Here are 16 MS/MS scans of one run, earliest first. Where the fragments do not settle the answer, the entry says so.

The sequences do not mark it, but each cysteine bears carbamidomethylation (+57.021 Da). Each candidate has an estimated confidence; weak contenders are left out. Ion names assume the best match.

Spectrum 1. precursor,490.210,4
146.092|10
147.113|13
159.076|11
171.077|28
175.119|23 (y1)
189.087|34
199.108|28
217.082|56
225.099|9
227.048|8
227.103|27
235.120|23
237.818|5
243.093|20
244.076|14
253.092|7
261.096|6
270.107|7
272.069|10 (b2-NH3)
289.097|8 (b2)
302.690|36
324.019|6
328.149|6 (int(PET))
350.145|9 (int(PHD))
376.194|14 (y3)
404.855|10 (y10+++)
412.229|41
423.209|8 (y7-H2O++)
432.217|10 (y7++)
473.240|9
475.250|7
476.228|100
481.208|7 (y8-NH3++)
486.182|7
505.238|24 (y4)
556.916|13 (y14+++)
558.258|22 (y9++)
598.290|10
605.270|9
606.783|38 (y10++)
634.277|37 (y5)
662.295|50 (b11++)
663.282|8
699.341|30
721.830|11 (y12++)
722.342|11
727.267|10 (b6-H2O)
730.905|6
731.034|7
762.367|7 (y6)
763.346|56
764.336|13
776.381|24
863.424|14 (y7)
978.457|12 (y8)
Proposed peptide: QCPETEPHDTKEENSR isolated at M+1
Confidence: 0.75
Runners-up: Q(+0.98)CPETEPHDTKEENSR - 0.15
A deamidated peptide is hard to tell from a heavier isotope of the unmodified one.

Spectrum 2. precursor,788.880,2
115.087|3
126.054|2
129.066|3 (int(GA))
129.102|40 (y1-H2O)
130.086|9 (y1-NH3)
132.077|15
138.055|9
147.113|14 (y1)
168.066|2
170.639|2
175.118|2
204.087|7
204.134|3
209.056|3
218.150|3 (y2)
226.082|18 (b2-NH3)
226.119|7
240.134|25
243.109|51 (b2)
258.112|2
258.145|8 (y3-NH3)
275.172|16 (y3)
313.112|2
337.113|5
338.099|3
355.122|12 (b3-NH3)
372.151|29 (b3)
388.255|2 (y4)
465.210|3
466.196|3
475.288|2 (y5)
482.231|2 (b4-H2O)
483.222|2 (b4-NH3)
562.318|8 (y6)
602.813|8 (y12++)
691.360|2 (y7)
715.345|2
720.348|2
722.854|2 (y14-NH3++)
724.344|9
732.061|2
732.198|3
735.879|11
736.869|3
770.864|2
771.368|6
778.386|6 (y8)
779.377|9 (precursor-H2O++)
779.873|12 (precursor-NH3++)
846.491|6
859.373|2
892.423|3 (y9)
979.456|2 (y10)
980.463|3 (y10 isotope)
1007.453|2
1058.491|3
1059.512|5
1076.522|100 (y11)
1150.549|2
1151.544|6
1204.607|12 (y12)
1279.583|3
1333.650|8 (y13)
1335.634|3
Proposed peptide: NQEKPSNSESSLGAK isolated at M+1
Confidence: 0.90
Molecular formula: C63H106N20O27 | Theoretical neutral mass: 1574.7536 Da | Explained intensity: 69% | Residues whose order the peaks leave open: N1-Q2

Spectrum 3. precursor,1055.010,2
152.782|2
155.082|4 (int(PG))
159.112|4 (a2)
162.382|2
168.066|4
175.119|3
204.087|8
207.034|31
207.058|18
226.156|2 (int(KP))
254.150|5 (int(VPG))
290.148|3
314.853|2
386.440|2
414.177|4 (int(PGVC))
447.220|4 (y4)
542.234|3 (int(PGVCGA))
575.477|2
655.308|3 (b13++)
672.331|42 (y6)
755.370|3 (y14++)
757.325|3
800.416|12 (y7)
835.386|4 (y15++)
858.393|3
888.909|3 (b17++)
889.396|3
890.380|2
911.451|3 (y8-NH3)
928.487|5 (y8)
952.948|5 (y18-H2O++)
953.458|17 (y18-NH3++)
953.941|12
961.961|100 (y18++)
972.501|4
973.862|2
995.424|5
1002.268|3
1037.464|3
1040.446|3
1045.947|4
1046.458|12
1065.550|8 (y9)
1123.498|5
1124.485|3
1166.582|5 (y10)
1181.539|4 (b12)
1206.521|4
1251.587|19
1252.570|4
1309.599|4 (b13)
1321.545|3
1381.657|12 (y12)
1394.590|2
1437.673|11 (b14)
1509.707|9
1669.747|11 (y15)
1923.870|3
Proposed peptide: SVPGVCGASQTHQKPQNGEK
Confidence: 0.99
Molecular formula: C86H141N29O31S | Theoretical neutral mass: 2108.0069 Da | Explained intensity: 59% | Residues whose order the peaks leave open: S1-V2, P3-V5, G7-A8, S9-Q10, P15-Q16, G18-K20

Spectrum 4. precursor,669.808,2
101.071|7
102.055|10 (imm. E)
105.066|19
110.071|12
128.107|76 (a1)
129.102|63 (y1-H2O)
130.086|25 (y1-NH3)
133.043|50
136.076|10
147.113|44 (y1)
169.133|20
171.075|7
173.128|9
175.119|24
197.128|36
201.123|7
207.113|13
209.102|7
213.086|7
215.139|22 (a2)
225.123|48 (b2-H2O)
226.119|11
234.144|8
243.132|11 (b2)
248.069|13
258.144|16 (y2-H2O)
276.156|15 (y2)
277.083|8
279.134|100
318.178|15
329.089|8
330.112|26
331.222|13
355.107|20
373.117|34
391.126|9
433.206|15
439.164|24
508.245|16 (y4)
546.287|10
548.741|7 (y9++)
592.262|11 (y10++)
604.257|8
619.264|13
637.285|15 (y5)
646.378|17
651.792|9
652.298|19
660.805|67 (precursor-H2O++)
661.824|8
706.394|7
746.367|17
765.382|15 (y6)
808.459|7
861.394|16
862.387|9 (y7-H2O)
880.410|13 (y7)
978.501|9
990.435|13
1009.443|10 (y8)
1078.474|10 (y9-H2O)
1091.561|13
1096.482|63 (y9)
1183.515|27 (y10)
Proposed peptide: (+42.01)-LSSEDKETMEK
Confidence: 0.99
Molecular formula: C54H91N13O24S | Theoretical neutral mass: 1337.6021 Da | Explained intensity: 46% | Residues whose order the peaks leave open: T8-M9

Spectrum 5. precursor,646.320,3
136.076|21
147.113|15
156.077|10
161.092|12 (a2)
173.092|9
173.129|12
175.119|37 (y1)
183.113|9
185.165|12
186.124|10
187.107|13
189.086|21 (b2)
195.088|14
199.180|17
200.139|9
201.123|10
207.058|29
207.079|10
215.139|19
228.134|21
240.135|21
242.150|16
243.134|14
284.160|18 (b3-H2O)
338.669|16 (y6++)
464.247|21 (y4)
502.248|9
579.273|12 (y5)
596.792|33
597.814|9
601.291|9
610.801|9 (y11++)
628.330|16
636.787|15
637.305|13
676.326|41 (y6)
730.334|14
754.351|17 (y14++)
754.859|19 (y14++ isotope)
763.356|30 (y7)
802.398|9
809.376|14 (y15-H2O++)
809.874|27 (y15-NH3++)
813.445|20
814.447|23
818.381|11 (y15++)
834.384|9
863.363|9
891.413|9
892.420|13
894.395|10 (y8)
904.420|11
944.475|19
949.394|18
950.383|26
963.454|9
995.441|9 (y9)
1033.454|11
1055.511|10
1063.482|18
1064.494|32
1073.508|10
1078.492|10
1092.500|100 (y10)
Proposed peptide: TSIQGTEKPTMSPDTSTR
Confidence: 0.99
Molecular formula: C78H133N23O32S | Theoretical neutral mass: 1935.9208 Da | Explained intensity: 39% | Residues whose order the peaks leave open: T1-S2, G5-E7, T15-T17

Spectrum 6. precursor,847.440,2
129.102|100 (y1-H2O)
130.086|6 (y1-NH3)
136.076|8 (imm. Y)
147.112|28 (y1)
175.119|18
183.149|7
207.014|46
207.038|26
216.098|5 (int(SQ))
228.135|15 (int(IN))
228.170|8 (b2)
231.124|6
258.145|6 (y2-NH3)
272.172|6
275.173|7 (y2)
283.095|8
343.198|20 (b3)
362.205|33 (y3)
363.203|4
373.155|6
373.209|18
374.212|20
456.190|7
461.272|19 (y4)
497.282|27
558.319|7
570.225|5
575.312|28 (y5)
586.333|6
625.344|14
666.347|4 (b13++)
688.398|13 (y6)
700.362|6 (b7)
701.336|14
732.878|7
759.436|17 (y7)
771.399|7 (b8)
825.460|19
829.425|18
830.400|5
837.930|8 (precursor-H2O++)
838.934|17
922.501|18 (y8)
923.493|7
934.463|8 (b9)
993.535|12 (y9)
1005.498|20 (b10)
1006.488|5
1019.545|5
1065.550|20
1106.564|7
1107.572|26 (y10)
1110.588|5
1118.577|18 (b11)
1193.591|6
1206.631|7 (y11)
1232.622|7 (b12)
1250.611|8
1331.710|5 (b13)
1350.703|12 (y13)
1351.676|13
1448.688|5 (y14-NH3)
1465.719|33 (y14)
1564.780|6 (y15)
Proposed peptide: KVDGSVNAYAINVSQK isolated at M+1
Confidence: 0.90
Molecular formula: C73H121N21O25 | Theoretical neutral mass: 1691.8842 Da | Explained intensity: 57% | Residues whose order the peaks leave open: G4-S5

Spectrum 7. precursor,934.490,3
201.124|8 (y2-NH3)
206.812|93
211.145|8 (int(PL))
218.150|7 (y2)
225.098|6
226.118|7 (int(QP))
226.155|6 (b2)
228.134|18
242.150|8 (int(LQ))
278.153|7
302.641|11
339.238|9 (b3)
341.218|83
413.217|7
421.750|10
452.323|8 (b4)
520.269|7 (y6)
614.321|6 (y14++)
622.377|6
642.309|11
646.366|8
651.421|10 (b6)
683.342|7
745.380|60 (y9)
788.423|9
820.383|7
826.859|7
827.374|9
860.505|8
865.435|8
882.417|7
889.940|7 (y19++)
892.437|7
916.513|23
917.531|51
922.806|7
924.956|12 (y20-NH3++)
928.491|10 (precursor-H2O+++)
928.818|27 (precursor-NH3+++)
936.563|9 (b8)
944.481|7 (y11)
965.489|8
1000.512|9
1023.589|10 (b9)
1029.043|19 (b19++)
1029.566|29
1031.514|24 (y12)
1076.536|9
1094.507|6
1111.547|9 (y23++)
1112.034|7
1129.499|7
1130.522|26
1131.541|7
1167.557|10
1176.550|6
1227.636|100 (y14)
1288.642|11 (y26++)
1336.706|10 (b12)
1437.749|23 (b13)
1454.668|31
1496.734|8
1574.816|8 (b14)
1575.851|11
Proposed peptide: KPLLQAWVSPSETHPVSAQPGAGTGSAK
Confidence: 0.99
Molecular formula: C124H197N35O39 | Theoretical neutral mass: 2800.4508 Da | Explained intensity: 42% | Residues whose order the peaks leave open: K1-P2, W7-V8, P10-E12, P15-V16, A18-Q19, P20-A22, G23-S26, A27-K28

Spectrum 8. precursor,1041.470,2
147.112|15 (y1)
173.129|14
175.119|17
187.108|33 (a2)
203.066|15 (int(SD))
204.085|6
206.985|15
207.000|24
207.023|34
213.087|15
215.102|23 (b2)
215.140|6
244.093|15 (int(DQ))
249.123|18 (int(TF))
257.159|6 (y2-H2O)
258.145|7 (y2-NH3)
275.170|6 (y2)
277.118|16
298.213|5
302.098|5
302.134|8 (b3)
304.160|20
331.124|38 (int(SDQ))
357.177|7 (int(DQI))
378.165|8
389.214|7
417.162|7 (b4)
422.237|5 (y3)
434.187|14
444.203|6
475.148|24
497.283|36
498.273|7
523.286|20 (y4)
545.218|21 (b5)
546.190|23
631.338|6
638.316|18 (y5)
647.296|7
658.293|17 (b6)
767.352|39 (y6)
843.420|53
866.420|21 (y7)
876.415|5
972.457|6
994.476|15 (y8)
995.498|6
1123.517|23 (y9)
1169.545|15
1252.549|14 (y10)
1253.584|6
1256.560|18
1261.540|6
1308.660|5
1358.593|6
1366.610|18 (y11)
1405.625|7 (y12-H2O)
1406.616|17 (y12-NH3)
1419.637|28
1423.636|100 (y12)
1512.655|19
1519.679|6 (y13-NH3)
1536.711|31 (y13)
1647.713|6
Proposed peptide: DVSDQIGNEEQVEDTFQK isolated at M+1
Confidence: 0.90
Molecular formula: C86H133N23O37 | Theoretical neutral mass: 2079.9233 Da | Explained intensity: 54% | Residues whose order the peaks leave open: D1-V2

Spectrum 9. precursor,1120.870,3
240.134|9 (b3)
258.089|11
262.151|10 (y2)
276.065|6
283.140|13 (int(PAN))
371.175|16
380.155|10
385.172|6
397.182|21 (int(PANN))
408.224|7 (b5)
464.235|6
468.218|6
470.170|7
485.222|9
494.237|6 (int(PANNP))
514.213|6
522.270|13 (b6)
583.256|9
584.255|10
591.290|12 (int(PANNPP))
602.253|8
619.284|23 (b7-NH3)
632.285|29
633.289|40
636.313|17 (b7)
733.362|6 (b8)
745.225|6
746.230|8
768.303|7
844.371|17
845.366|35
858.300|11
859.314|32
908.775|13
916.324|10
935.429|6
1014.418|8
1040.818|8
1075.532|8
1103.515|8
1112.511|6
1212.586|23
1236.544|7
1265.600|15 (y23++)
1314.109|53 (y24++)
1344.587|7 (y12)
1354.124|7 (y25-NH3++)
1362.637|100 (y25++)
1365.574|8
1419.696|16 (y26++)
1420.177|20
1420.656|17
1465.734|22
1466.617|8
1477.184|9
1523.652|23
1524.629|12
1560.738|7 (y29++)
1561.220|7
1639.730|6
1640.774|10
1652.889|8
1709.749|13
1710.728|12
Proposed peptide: PAAPANNPPPPSLMSTTQSRPPWMNSGPSESR isolated at M+1
Confidence: 0.90
Molecular formula: C143H223N43O47S2 | Theoretical neutral mass: 3358.5823 Da | Explained intensity: 38% | Residues whose order the peaks leave open: P1-A3, P4-A5, P10-R20, P21-E30, S31-R32

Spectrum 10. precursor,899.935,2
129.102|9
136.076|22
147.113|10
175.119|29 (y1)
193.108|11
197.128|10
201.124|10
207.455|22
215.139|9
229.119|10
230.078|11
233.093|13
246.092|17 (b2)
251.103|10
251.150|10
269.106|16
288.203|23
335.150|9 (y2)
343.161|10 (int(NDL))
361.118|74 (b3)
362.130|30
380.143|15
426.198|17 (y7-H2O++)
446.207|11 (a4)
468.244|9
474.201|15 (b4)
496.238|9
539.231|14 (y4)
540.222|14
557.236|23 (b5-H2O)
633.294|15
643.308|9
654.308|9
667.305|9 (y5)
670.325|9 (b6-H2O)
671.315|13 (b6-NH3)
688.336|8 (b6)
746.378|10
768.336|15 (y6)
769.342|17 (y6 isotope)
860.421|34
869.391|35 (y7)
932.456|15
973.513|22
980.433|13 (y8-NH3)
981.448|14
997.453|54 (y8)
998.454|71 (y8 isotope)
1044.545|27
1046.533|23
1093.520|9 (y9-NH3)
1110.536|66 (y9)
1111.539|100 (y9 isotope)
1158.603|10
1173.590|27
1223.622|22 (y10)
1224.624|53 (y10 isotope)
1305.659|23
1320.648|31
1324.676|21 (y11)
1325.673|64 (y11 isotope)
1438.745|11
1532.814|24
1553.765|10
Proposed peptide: MNDLTIIQTTQGFCR isolated at M+1
Confidence: 0.85
Molecular formula: C75H124N22O25S2 | Theoretical neutral mass: 1796.8549 Da | Explained intensity: 58% | Residues whose order the peaks leave open: M1-N2, G12-F13

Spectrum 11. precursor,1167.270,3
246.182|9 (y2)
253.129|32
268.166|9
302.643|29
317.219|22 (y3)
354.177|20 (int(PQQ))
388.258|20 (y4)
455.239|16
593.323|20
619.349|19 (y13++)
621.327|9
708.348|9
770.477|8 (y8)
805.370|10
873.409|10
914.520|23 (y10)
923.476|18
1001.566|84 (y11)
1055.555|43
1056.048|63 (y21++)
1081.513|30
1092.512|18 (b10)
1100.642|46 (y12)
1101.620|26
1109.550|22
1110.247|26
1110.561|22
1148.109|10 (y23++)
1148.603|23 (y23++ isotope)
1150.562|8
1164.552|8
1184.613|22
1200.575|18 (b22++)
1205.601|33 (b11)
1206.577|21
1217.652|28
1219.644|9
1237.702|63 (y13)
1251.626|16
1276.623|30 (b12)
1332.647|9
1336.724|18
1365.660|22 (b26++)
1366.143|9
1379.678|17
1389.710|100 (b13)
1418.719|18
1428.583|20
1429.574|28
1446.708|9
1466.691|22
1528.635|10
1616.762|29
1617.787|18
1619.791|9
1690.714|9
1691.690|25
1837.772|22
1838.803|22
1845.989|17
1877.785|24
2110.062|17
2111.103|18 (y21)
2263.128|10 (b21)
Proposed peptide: GDPQQQSITHIAIPQEAYN(+0.98)AVHVSGSPTALAAVK
Confidence: 0.50
Runners-up: GDPQQQSITHIAIPQ(+0.98)EAYNAVHVSGSPTALAAVK - 0.40
Same sequence; the site is what is uncertain.

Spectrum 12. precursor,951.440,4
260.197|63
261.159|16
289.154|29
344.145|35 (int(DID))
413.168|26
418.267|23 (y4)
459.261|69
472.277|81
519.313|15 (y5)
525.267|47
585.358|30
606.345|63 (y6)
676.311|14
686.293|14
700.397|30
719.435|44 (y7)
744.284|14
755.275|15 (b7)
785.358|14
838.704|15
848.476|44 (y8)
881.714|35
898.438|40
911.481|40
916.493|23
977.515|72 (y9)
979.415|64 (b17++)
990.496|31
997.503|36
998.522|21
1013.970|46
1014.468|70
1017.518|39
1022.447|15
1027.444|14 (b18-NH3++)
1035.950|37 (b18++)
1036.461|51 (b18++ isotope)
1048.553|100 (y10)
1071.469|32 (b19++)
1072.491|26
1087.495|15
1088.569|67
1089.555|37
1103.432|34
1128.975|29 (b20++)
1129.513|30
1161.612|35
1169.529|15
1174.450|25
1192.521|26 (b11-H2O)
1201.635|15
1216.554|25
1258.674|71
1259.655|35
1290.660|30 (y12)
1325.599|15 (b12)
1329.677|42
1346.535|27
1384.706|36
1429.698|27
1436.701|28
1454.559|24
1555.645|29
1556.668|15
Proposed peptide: AAHDNMDIDKVDELM(+15.99)QDIADQQELAEEISTAISK
Confidence: 0.85
Molecular formula: C157H256N42O63S2 | Theoretical neutral mass: 3801.7561 Da | Explained intensity: 32% | Residues whose order the peaks leave open: A1-D7, I8-D12, E13-D17, E23-L24, A31-K34

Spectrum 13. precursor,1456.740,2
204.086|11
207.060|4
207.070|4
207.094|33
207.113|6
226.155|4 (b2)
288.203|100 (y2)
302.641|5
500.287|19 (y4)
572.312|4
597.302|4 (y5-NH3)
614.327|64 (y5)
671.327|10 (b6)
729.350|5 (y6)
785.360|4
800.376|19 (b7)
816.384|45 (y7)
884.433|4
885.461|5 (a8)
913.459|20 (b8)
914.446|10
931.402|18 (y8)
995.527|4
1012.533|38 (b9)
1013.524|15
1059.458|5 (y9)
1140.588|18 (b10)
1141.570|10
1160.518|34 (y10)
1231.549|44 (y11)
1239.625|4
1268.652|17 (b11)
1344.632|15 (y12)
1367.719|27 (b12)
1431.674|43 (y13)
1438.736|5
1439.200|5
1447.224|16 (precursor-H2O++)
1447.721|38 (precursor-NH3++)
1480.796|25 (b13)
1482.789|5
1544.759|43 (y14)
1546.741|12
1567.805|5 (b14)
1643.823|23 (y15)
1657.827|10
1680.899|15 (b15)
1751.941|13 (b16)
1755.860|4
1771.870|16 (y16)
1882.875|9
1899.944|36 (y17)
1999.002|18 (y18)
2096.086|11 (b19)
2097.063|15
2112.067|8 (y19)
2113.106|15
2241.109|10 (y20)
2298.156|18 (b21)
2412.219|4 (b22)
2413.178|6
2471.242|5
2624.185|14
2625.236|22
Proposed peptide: KPSETQELVQQVLSLATQDSDNPDLR isolated at M+1
Confidence: 0.90
Molecular formula: C122H203N35O47 | Theoretical neutral mass: 2910.4571 Da | Explained intensity: 77% | Residues whose order the peaks leave open: K1-P2, S3-Q6, P23-D24, L25-R26

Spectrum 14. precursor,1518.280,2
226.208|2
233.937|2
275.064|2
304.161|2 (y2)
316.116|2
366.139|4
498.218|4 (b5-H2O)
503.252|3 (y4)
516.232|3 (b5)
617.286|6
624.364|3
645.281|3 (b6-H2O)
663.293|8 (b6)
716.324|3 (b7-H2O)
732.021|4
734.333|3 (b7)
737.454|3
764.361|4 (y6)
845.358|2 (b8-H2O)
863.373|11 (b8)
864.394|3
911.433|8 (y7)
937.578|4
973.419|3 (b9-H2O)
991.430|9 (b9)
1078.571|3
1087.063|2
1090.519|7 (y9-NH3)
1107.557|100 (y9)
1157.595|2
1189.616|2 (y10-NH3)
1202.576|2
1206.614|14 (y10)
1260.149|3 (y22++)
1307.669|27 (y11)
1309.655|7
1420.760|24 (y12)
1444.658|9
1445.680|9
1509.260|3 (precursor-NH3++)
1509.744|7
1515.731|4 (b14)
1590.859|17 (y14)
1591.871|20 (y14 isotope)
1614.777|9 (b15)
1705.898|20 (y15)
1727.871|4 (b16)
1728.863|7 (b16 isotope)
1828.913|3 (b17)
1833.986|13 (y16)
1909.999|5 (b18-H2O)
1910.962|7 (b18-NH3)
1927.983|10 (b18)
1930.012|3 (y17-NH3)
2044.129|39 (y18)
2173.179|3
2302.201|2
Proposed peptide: SLAEDFAEQPIKDAVITVPVFFNQAER isolated at M+1
Confidence: 0.90
Molecular formula: C138H212N34O43 | Theoretical neutral mass: 3033.5448 Da | Explained intensity: 83% | Residues whose order the peaks leave open: S1-D5, P10-I11, P19-V20, F22-N23, Q24-A25, E26-R27

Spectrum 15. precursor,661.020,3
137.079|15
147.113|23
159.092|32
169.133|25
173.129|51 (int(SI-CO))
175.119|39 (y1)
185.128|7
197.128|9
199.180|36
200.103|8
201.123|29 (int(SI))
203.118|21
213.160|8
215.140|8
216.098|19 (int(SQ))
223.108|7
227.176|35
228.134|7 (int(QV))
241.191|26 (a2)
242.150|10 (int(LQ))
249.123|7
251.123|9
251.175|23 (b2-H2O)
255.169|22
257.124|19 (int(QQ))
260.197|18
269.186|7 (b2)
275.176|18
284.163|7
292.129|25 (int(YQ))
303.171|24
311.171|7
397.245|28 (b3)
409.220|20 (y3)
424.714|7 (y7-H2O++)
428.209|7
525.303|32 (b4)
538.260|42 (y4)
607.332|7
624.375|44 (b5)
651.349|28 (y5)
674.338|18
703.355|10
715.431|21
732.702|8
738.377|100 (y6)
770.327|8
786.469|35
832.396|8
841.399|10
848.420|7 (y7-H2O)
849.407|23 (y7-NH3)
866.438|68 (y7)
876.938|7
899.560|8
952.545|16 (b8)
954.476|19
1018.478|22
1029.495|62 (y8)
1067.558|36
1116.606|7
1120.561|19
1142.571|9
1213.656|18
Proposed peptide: (+42.01)-LLQQVSQIYQSIEFSR
Confidence: 0.99
Molecular formula: C89H141N23O28 | Theoretical neutral mass: 1980.0316 Da | Explained intensity: 54% | Residues whose order the peaks leave open: L1-L2, S6-I8, F14-S15

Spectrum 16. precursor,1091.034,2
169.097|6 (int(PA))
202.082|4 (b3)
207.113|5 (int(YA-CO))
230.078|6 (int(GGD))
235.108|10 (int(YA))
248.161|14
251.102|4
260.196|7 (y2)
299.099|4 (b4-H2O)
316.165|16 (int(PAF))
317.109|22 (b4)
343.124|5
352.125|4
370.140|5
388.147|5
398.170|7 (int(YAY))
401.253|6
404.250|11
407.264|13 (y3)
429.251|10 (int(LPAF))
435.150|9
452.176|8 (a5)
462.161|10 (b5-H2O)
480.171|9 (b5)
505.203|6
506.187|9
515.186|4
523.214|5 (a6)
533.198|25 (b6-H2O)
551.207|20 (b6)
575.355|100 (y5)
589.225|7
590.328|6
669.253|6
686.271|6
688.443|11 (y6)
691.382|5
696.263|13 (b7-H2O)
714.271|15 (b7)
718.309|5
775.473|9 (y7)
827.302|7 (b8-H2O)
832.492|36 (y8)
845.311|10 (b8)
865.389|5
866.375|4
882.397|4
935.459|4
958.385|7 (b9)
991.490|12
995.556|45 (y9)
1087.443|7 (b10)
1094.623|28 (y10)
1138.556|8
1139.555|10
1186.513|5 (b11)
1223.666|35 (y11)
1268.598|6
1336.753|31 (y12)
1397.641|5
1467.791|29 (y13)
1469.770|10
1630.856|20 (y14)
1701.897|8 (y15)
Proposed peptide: SGGDYAYMLEVYGSLPAFLK
Confidence: 0.99
Molecular formula: C102H149N21O30S | Theoretical neutral mass: 2180.0500 Da | Explained intensity: 77% | Residues whose order the peaks leave open: S1-G3, P16-A17, L19-K20

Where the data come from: The sample was obtained from Homo sapiens. Recorded for this sample: strain: OVISE; material: cultured cells; genotype: ARID1A mutant with tet-inducible wild-type ARID1A; treatment: vehicle (DMSO); time: 96 h; medium: RPMI 1640 with 10% fetal calf serum. Protein cleavage by trypsin. Fragmented using HCD.